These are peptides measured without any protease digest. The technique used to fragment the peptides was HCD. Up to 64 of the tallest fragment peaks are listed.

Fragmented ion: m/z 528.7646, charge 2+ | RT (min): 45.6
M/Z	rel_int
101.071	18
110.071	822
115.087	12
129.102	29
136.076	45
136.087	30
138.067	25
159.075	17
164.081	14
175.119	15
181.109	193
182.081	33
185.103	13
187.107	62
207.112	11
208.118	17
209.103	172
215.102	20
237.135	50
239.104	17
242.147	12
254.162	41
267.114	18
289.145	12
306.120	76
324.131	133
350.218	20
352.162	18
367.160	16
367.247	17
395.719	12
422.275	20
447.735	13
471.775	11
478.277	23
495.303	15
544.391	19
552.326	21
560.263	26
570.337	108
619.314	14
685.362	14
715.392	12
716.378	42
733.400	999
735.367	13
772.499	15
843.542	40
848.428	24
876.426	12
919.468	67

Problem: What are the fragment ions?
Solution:
- 182.081: y1 +Y
- 239.104: y2 +G
- 367.160: y3 +Q
- 733.400: y6 +PRI
- 848.428: y7 +D
- 919.468: y8 +A
- 209.103: b2 +HA
- 324.131: b3 +D
- 289.145: b5²⁺ +PR
- 619.314: y5-NH3
- 716.378: y6-NH3
- 306.120: b3-H2O
- 560.263: b5-NH3
- 181.109: a2
- 254.162: PR internal
- 367.247: PRI internal
- 495.303: PRIQ internal
- 552.326: PRIQG internal
- 101.071: immonium Q
- 110.071: immonium H
- 136.076: immonium Y

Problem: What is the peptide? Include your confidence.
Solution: HADPRIQGY, probability 99%

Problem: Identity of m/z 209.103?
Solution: Assignment for m/z 209.103: b2, i.e. the first 2 residues (HA), charge 1+.

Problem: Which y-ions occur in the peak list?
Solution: y1, y2, y3, y6, y7 and y8.